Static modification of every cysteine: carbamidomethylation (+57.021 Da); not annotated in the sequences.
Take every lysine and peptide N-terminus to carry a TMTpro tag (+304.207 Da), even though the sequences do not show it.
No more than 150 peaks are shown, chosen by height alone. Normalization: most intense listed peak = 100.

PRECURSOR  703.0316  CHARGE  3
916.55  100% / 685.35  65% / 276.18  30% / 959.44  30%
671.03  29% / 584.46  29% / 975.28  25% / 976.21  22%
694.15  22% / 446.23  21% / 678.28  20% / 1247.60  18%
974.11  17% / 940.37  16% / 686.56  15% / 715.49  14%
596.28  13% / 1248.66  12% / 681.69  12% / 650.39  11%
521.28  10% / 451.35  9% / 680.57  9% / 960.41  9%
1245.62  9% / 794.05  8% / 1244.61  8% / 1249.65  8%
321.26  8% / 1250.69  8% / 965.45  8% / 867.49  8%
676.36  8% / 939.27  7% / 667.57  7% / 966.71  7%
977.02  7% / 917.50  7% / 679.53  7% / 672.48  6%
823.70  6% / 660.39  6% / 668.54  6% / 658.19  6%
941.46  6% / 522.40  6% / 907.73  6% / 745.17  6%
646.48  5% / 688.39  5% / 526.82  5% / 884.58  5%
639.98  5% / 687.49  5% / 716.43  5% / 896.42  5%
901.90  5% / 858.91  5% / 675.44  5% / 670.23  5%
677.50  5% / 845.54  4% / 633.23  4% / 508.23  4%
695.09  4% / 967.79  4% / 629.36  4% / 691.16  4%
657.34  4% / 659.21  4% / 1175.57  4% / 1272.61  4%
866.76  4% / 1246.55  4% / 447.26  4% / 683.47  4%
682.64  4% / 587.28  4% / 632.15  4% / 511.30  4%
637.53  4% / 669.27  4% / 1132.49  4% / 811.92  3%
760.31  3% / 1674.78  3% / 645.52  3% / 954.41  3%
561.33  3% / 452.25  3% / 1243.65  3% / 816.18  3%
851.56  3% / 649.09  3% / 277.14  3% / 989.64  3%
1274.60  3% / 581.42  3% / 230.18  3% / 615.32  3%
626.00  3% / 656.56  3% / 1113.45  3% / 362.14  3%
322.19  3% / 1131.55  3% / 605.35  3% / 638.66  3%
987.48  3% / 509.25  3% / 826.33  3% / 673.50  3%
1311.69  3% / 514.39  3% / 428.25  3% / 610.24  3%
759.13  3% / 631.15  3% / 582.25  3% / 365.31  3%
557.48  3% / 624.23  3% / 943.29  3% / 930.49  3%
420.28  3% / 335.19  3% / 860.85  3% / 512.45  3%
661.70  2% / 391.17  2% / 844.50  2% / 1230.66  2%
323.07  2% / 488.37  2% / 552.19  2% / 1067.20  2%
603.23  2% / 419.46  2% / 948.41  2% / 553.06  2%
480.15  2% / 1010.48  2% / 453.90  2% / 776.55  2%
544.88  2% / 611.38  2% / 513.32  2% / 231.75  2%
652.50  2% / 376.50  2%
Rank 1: TDKVDFDSAEDTR - confident
PTMs: only the fixed ones | Calculated mass: 2106.0726 Da | Share of listed intensity explained: 22% | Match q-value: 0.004 | Measured neutral mass: 2106.073 Da | Order taken from the database: T1-D2, K3-D5, F6-D7, S8-E10, T12-R13
Peak labels: 276.18: y2, 391.17: y3, 521.28: b2, 584.46: b5^2, 678.28: y6, 715.49: b7^2, 794.05: y11^2, 916.55: b11^2, 940.37: y8, 941.46: y8+i

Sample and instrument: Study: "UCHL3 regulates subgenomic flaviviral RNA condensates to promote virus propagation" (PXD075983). Organism of origin: Homo sapiens. Sample conditions: strain: HEK293; material: streptavidin pulldown of cell lysate; extract: biotinylated proteins (BASU proximity labelling, streptavidin enrichment); mixed conditions: ZIKV sfRNA-BoxB or control RNA motif, Zika virus or mock infection. enzyme=trypsin. Fragment spectra were generated by CID and measured on Q Exactive HF. Expect fragment mass errors of up to 0.5 m/z.